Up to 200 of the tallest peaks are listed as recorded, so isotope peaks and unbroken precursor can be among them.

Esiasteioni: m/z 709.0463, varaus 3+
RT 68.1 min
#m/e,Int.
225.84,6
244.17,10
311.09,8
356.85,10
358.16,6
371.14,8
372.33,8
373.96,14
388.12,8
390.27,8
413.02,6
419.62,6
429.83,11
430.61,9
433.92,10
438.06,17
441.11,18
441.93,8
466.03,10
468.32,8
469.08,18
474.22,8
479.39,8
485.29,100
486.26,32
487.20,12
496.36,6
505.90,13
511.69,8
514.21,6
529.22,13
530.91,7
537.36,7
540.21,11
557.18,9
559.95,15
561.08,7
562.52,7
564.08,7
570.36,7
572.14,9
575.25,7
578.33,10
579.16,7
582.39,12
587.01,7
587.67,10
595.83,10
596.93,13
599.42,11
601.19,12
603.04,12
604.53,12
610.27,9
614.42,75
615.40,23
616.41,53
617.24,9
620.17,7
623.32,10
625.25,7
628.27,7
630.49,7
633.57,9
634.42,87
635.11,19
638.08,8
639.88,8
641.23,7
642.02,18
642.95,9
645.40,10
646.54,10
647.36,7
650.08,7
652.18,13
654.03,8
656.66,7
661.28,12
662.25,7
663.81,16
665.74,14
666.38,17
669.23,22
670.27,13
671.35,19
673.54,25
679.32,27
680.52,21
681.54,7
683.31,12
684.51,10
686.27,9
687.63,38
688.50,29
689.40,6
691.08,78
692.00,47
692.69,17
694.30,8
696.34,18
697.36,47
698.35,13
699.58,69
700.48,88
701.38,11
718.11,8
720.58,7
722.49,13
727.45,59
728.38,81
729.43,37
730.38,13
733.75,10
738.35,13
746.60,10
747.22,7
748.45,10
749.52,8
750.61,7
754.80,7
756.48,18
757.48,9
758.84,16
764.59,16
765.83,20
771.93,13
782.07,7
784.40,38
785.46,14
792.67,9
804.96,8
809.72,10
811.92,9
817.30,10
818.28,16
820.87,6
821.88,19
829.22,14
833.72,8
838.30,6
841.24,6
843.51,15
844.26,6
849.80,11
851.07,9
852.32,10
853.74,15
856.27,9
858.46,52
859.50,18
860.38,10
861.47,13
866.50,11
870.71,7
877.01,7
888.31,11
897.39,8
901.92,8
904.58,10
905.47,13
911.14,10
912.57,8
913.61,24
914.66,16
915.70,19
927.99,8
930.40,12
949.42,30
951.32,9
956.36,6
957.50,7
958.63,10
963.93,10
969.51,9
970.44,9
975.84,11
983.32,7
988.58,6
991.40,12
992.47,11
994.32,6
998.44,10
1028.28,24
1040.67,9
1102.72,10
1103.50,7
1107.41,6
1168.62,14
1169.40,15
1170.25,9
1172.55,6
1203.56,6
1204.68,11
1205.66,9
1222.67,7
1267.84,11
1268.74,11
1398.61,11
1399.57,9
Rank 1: ILGSDLEPSAGQVMLEPNVR - strong
PTMs: none
Formula: C91H153N25O31S
Precursor error: +13.4 ppm
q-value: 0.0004
Precursor neutral mass: 2124.117 Da
Order taken from the database: I1-L6, P8-Q12, P17-R20
Peak annotations: [(485.29, "y4"), (599.42, "b6"), (614.42, "y5"), (615.40, "y5+i"), (634.42, "b13(2+)"), (691.08, "b14-H2O(2+)"), (699.58, "y13(2+)"), (727.45, "y6"), (728.38, "b7"), (729.43, "b7+i"), (756.48, "b15(2+)"), (858.46, "y7"), (859.50, "y7+i"), (957.50, "y8"), (1168.62, "b12"), (1398.61, "b14"), (1399.57, "b14+i")]

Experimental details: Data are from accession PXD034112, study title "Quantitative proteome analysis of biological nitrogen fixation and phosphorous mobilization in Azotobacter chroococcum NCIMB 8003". Sample details: organism: Azotobacter chroococcum; strain: NCIMB 8003; material: cells. Digestion protease: trypsin. Acquisition: CID on Orbitrap Fusion. Fragment tolerance: 0.5 m/z.